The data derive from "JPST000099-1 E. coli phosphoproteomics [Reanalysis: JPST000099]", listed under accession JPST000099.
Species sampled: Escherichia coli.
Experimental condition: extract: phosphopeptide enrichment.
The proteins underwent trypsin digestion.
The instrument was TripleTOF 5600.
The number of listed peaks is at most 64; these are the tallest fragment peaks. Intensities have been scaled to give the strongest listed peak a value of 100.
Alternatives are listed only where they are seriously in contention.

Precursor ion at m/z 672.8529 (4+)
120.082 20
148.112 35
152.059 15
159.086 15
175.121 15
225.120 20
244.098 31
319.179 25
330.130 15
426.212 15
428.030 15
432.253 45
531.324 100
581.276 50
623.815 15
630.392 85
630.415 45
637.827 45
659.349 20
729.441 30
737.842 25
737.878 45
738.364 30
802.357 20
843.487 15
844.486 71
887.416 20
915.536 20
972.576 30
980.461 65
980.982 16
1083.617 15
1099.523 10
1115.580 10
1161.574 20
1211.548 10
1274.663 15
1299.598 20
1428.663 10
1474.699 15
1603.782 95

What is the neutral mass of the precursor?
Taking the proton mass 1.00728 off the m/z and then multiplying by 4 gives 2687.382 Da.

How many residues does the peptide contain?
The peptide has 25 residues.

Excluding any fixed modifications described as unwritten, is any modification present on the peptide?
Yes. Present: dimethylation on the N-terminus.

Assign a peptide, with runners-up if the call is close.
- [+28.0313]-FGSVRDEVNELAEELGADVVVIGSR (high, 90%)

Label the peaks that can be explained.
531.324,y5
1603.782,b14
630.392,y6
844.486,y8
980.461,b18++
581.276,b10++
432.253,y4
637.827,b11++
148.112,a1
319.179,y3
915.536,y9
120.082,immonium F
802.357,b7-NH3
1161.574,b10
175.121,y1
330.130,internal-AEE
1274.663,b11
1474.699,b13